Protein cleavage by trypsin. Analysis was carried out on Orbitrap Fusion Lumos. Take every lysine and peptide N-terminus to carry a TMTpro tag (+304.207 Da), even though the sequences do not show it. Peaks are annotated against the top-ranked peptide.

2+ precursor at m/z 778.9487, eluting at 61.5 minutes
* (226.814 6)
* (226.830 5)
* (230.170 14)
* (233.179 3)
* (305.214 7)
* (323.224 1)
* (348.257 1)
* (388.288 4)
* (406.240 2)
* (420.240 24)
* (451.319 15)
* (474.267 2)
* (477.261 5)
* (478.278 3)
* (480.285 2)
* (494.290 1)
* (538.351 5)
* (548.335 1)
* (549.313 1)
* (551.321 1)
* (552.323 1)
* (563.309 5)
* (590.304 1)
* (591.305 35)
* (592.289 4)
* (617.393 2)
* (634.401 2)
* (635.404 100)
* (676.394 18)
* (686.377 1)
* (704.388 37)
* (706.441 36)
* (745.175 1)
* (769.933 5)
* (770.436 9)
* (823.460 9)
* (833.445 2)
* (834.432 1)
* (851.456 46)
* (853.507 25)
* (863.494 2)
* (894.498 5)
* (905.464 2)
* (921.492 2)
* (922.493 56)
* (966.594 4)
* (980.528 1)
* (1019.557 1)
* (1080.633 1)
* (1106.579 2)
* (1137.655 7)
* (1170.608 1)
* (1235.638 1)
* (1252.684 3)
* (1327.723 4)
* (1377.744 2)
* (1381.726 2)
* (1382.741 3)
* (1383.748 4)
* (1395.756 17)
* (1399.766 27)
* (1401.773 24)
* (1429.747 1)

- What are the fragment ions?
  y1 +K 451.319
y2 +S 538.351
y3 +P 635.404
y4 +A 706.441
y5 +F 853.507
y6 +I 966.594
y7 +N 1080.633
y8 +G 1137.655
b1 +D 420.240
b2 +G 477.261
b3 +N 591.305
b4 +I 704.388
b5 +F 851.456
b6 +A 922.493
b8 +PS 1106.579
y3-H2O 617.393
b4-H2O 686.377
b5-H2O 833.445
b5-NH3 834.432
b6-NH3 905.464
a3 563.309
a4 676.394
a5 823.460
a6 894.498
prec-NH3^2 770.436
cleaved tag 305.214

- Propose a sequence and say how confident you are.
  DGNIFAPSK (confidence 99%)

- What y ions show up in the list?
  y1, y2, y3, y4, y5, y6, y7 and y8.

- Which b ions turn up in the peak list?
  b1, b2, b3, b4, b5, b6 and b8.